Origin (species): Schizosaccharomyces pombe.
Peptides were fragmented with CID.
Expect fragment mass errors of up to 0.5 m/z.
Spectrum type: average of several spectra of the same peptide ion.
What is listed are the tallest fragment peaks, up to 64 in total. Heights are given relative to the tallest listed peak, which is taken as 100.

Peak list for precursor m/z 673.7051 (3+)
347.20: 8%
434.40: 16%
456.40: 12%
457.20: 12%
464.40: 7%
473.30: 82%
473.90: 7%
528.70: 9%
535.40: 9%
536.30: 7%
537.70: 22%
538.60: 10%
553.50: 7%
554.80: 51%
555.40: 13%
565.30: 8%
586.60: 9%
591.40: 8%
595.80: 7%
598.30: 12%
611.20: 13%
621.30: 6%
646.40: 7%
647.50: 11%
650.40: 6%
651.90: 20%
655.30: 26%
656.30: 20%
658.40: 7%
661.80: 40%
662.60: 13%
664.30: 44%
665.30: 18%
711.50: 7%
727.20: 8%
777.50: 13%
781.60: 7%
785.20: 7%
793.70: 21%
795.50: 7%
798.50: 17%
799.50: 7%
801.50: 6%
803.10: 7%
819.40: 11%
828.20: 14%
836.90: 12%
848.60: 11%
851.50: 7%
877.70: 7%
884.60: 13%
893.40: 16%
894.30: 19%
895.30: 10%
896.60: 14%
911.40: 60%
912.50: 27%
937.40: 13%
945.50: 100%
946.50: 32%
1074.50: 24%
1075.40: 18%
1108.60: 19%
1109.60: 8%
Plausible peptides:
1. INGVDVSLIYPALETSISK - very high
Mods: none
Protein: Probable arginine--tRNA ligase, cytoplasmic (mrs1, O74781)
Position in protein: 47-65
Protein's organism: Schizosaccharomyces pombe
Residues the ladder does not order: I1-N2, G3-V6, S7-L8, I17-S18
Peak labels:
347.20,y3
434.40,y4
535.40,y5
664.30,y6
777.50,y7
848.60,y8
945.50,y9
473.30,y9++
1108.60,y10
554.80,y10++
611.20,y11++
711.50,y13++
896.60,y17++
598.30,b6
798.50,b8
911.40,b9
456.40,b9++
1074.50,b10
537.70,b10++
586.60,b11++
793.70,b15++
836.90,b16++
937.40,b18++
646.40,y6-H2O
464.40,y9-H2O++
884.60,b17-H2O++
893.40,b17++ or b9-H2O
665.30,y6 13C
799.50,b8 13C
912.50,b9 13C
946.50,y9 13C
1075.40,b10 13C
1109.60,y10 13C